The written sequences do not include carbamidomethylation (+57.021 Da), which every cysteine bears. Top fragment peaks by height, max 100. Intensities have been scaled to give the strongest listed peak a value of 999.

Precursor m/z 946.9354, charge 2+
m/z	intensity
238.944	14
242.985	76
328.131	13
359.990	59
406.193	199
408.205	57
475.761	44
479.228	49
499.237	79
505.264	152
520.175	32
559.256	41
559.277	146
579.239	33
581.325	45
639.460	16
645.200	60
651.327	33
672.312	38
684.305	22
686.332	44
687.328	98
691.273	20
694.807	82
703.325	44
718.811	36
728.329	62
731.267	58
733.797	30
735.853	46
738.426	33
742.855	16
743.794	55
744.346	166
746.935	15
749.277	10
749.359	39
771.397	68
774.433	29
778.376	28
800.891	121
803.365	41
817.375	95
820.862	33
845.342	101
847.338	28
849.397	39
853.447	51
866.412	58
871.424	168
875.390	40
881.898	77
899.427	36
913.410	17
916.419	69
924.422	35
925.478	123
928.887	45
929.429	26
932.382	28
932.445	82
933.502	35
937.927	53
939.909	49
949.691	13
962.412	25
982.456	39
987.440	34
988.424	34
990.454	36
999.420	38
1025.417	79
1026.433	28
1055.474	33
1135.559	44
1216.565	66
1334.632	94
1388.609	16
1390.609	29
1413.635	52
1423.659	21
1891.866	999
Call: YEIVN(+0.98)GATEVEGAPEDAK [0.50]
Assigned peaks: 406.193: b3, 505.264: b4, 559.277: y5, 687.328: y7, 694.807: y14++, 744.346: y15++, 800.891: y16++, 849.397: b8, 937.927: parent-H2O++, 1216.565: y12, 1388.609: y14, 1413.635: b14-H2O

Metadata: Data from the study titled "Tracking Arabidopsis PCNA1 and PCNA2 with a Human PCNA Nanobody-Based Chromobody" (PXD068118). Species: Arabidopsis thaliana. Sample details: material: flower buds; genotype: pPCNA1-PCNA1-TagRFP expressing; treatment: pull-down with RFP-Trap; extract: formaldehyde cross-linked RFP-Trap immunoprecipitate. For digestion, trypsin was used. MS/MS acquired on timsTOF Pro 2.